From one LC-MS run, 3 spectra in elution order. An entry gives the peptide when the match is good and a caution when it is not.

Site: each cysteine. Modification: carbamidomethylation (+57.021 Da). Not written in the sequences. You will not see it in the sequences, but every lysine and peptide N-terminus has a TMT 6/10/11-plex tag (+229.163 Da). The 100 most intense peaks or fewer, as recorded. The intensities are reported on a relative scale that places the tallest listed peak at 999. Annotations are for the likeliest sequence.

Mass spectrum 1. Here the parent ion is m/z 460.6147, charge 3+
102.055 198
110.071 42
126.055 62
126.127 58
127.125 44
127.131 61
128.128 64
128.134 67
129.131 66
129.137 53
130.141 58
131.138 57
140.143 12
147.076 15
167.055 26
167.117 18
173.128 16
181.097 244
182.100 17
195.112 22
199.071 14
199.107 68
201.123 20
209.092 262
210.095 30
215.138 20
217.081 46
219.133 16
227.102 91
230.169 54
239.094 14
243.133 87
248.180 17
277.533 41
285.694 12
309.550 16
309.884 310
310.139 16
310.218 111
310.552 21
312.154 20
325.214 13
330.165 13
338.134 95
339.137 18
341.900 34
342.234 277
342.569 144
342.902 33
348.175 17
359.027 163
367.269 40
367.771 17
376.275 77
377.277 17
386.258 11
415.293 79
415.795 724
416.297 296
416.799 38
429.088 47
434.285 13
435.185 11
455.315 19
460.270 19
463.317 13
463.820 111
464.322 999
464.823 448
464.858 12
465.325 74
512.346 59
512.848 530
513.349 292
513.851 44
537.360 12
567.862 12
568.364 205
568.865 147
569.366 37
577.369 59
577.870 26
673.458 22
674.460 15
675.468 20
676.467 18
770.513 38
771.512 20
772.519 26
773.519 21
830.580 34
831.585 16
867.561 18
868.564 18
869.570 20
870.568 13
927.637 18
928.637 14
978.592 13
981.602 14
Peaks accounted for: no assignments
Rank 1: unassigned

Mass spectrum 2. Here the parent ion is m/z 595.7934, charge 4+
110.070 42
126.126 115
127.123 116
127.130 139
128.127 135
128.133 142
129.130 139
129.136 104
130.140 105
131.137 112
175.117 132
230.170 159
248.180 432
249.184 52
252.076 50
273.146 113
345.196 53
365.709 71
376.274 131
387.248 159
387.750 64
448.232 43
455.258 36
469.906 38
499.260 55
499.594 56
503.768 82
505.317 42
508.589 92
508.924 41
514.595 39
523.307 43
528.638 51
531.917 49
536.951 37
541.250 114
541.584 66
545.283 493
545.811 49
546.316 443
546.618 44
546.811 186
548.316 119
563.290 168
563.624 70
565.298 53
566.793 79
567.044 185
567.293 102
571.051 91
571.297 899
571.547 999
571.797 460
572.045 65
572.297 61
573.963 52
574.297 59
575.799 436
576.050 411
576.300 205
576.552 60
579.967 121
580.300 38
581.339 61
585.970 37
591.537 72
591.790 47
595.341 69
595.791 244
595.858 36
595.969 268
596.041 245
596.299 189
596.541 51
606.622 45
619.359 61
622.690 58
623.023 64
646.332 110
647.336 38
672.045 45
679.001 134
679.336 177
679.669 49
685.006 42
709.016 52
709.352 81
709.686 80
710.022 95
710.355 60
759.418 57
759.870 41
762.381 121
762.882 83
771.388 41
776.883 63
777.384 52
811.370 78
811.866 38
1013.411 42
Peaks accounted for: no assignments
Rank 1: no reliable match

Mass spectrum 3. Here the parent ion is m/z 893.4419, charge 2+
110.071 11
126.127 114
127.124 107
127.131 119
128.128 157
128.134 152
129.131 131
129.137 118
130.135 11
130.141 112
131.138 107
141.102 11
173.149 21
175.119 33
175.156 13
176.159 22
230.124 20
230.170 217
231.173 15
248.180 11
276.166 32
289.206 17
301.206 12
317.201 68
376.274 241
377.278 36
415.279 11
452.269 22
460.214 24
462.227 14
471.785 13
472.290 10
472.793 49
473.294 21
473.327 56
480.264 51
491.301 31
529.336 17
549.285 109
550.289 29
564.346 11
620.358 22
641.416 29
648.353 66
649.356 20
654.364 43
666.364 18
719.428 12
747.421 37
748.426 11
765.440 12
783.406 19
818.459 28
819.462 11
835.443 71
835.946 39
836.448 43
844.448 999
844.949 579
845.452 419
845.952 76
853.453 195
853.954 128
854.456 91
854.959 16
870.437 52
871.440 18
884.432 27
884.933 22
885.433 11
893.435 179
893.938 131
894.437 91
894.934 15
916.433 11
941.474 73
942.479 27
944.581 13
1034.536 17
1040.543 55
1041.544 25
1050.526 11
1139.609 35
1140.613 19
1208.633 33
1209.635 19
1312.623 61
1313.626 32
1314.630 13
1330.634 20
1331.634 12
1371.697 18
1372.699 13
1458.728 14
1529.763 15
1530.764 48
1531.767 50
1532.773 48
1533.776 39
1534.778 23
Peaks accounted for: reporter 126.127, reporter 127.124, reporter 127.131, reporter 128.128, reporter 128.134, reporter 129.131, reporter 129.137, reporter 130.135, reporter 130.141, reporter 131.138, whole tag 230.170, whole tag M+1 231.173, a1 289.206, b1 317.201, y1 376.274, y1 M+1 377.278, a2 452.269, y2-H2O 473.294, b2 480.264, y2 491.301, b3-H3PO4 549.285, b3-H3PO4 M+1 550.289, b4-H3PO4 648.353, b4-H3PO4 M+1 649.356, y3 654.364, b5-H3PO4 747.421, b5-H3PO4 M+1 748.426, y4 783.406, b6-H3PO4 818.459, b6-H3PO4 M+1 819.462, precursor-H3PO4 2+ 844.448, precursor-H3PO4 2+ M+1 844.949, precursor-H3PO4 2+ M+2 845.452, precursor-H3PO4 2+ M+3 845.952, y5 870.437, y5 M+1 871.440, precursor-H2O 2+ 884.432, precursor-H2O 2+ M+1 884.933, precursor-H2O 2+ M+2 885.433, precursor 2+ 893.435, precursor 2+ M+1 893.938, precursor 2+ M+2 894.437, precursor 2+ M+3 894.934, b6 916.433, y6 941.474, y6 M+1 942.479, b8-H3PO4 1034.536, y7 1040.543, y7 M+1 1041.544, y8 1139.609, y8 M+1 1140.613, y9-H3PO4 1208.633, y9-H3PO4 M+1 1209.635, b10-H3PO4 1312.623, b10-H3PO4 M+1 1313.626, b10-H3PO4 M+2 1314.630, y10-H3PO4 1371.697, y10-H3PO4 M+1 1372.699
Rank 1: SYS[Phospho]VVASEYDK (confident, 99%)

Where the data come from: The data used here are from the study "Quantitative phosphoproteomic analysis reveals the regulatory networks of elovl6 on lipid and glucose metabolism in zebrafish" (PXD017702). The sample comes from Danio rerio. Liver lysis in 8 M urea, trypsin digestion, TMT labelling and pooling, high-pH reverse-phase fractionation into 6 fractions, IMAC phosphopeptide enrichment; nanoLC (EASY-nLC 1000) Q Exactive Plus DDA, HCD. Enzyme: trypsin. Run on Q Exactive Plus, fragmented with HCD.